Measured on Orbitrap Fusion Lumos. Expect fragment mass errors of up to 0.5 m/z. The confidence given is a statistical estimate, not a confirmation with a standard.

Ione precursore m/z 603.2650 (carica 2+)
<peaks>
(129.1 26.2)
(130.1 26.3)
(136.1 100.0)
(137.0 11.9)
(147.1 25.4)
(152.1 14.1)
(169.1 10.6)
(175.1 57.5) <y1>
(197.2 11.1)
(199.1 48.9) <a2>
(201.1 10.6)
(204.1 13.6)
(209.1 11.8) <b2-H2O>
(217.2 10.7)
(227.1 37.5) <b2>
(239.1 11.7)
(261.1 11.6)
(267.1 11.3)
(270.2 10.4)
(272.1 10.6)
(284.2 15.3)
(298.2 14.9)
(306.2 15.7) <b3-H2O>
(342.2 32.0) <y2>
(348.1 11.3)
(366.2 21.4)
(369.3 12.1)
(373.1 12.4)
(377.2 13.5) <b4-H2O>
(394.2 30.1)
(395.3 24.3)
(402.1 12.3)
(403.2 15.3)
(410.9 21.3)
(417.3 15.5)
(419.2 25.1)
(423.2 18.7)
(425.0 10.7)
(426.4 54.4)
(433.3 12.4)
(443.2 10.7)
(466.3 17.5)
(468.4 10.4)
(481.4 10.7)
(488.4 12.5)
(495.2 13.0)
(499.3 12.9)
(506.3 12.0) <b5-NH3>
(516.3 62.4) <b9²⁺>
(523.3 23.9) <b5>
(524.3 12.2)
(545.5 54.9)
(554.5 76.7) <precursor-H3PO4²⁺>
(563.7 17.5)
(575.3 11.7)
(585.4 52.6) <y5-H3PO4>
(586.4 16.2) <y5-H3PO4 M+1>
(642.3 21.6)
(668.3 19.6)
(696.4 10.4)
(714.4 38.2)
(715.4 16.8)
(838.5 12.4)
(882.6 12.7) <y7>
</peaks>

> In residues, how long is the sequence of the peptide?
10 residues long.

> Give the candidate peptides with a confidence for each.
EPPAKEDPS[Phospho]R
How sure: confident, 98%

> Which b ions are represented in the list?
b2, b5 and b9.

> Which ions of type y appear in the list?
y1, y2 and y7.

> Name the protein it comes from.
Centromere protein O (Cenpo, Q8K015), residues 74 to 83.

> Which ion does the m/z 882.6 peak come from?
The signal at m/z 882.6 corresponds to y7, namely the last 7 residues (AKEDPSR), charge 1+.